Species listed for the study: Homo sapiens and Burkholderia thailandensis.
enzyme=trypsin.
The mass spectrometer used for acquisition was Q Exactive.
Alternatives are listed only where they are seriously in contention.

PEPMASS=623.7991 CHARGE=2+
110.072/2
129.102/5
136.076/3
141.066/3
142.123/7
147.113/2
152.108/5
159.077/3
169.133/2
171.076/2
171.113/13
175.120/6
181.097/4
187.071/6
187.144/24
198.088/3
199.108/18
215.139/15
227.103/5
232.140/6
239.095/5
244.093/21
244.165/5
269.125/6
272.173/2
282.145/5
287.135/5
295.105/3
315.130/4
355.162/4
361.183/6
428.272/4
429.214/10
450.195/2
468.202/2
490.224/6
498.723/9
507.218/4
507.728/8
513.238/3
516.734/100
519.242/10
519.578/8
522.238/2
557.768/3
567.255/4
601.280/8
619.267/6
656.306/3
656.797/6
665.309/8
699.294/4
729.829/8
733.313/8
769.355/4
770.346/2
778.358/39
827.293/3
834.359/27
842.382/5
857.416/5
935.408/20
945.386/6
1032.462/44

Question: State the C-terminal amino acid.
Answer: R, that is, arginine.

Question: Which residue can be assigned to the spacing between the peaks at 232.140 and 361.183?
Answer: The two peaks differ by 129.043; this matches glutamate (E), residue mass 129.043.

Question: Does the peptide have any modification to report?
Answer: Yes. Modification entry: deamidation on Q8.

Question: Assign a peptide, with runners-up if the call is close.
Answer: {"LTPTTNEQ[Deamidated]EGR": "very strong, 99%"}

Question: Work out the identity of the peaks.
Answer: internal EG-CO (159.08), internal TP-CO (171.11), y1 (175.12), internal TP-H2O (181.10), internal EG (187.07), a2 (187.14), internal TP (199.11), b2 (215.14), y2 (232.14), internal NE (244.09), y3 (361.18), y8^2+ (468.20), y4 (490.22), y9-H2O^2+ (507.73), y9^2+ (516.73), y10^2+ (567.26), y5 (619.27), y6 (733.31), y7 (834.36), y8 (935.41), y9 (1032.46)